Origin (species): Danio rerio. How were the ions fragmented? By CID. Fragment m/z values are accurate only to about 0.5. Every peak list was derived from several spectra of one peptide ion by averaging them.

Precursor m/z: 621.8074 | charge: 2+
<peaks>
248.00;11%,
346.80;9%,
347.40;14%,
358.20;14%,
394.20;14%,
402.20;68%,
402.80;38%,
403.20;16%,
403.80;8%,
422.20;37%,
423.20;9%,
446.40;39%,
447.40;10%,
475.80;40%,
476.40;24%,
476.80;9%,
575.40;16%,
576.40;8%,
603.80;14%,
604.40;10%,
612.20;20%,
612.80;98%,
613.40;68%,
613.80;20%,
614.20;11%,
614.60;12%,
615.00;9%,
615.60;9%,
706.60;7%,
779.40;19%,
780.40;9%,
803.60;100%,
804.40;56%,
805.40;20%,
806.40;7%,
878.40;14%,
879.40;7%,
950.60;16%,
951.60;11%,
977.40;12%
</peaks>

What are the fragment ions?
y3 (347.40) | y7++ (402.20) | b3-H2O (422.20) | b3-H2O 13C (423.20) | y4 (446.40) | y4 13C (447.40) | y8++ (475.80) | y5 (575.40) | y5 13C (576.40) | precursor-H2O++ (612.80) | y6 (706.60) | b6-H2O (779.40) | b6-H2O 13C (780.40) | y7 (803.60) | y7 13C (804.40) | b7-H2O (878.40) | y8 (950.60) | y8 13C (951.60)

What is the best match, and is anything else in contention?
EYFPMEVVTK
Estimated confidence: 99%

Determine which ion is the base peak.
It is y7 at m/z 803.60: the last 7 residues (PMEVVTK), charge 1+.

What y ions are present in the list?
y3, y4, y5, y6, y7 and y8.

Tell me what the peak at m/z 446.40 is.
m/z 446.40, ion y4, the last 4 residues (VVTK), charge 1+.